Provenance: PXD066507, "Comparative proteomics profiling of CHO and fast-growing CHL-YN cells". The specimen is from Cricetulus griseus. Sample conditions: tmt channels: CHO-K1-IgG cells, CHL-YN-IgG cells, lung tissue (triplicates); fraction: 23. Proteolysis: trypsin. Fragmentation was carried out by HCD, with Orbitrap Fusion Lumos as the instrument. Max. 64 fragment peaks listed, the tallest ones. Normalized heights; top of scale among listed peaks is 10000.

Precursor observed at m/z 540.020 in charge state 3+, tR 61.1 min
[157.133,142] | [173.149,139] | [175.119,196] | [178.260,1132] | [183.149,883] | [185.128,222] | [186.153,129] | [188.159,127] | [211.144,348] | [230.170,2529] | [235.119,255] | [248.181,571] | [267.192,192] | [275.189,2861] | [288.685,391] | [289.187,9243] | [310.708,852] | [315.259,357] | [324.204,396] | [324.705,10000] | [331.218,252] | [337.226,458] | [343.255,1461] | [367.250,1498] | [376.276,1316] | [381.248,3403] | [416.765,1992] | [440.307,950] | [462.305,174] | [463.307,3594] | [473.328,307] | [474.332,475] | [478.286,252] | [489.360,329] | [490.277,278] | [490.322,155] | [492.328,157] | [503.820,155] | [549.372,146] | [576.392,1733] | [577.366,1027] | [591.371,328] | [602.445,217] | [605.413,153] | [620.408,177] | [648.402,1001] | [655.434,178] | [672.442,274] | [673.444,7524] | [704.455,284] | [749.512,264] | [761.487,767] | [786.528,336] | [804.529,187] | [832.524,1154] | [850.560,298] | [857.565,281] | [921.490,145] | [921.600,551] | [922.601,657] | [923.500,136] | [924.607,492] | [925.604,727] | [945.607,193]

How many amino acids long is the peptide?
11 residues.

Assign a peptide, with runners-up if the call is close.
[TMT6plex]-LPHALAIPLSK[TMT6plex]
Assignment confidence: almost certain, 99%

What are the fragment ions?
int AL-CO = 157.133 | int IP-CO = 183.149 | int AL = 185.128 | int IP = 211.144 | cleaved tag = 230.170 | int PH = 235.119 | b3^2 = 289.187 | a1 = 315.259 | b4^2 = 324.705 | y4^2 = 337.226 | b1 = 343.255 | y1 = 376.276 | b5^2 = 381.248 | b6^2 = 416.765 | b2 = 440.307 | y2 = 463.307 | int PHALA = 490.277 | a3 = 549.372 | y3 = 576.392 | b3 = 577.366 | a4 = 620.408 | b4 = 648.402 | y4-H2O = 655.434 | y4 = 673.444 | b5 = 761.487 | y5 = 786.528 | a6 = 804.529 | b6 = 832.524 | y6 = 857.565 | b7 = 945.607

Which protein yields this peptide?
Adenylyltransferase and sulfurtransferase MOCS3 (MOCS3, A0A8C2LH35), residues 368 to 378; the same sequence is also encoded elsewhere (other genes: 1).

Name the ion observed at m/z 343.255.
The peak at m/z 343.255 belongs to b1, i.e. the first residue (L), charge 1+.

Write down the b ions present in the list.
b1, b2, b3, b4, b5, b6 and b7.

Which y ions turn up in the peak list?
y1, y2, y3, y4, y5 and y6.